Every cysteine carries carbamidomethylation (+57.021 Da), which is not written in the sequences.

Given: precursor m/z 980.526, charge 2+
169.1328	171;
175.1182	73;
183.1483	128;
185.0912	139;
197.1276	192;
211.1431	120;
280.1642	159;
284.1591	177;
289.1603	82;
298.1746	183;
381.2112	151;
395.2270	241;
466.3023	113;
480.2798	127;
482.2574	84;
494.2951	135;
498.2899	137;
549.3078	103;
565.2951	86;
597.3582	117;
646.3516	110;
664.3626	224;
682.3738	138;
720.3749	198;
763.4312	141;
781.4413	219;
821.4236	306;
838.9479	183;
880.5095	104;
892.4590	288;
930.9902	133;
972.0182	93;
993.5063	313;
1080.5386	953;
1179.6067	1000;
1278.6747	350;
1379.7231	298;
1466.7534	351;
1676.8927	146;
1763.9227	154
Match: VPSPLSTVVSTATGNFLNR (very high)
Monoisotopic mass: 1959.0425 Da
Bonds covered: 16 of 18
Protein: Transmembrane protein 108 (TMEM108, Q6UXF1)
Residues: 414-432
Observed mass: 1959.037 Da
Peak assignments:
* 169.1328 = a2+
* 175.1182 = y1+
* 183.1483 = int. PL-CO
* 185.0912 = int. PS
* 197.1276 = b2+
* 211.1431 = int. PL
* 280.1642 = int. SPL-H2O
* 284.1591 = b3+
* 289.1603 = y2+
* 298.1746 = int. SPL
* 381.2112 = b4+
* 395.2270 = int. PSPL
* 466.3023 = a5+
* 482.2574 = int. PSPLS
* 494.2951 = b5+
* 498.2899 = int. PLSTV
* 549.3078 = y4+
* 597.3582 = int. PLSTVV
* 664.3626 = b7-H2O+
* 682.3738 = b7+
* 720.3749 = y6+
* 763.4312 = b8-H2O+
* 781.4413 = b8+
* 821.4236 = y7+
* 838.9479 = y16++
* 880.5095 = b9+
* 892.4590 = y8+
* 930.9902 = y18++
* 972.0182 = p-NH3++
* 993.5063 = y9+
* 1080.5386 = y10+
* 1179.6067 = y11+
* 1278.6747 = y12+
* 1379.7231 = y13+
* 1466.7534 = y14+
* 1676.8927 = y16+
* 1763.9227 = y17+

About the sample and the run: The sample analysed here came from Homo sapiens. The digest was prepared with trypsin. Fragmentation was done with HCD.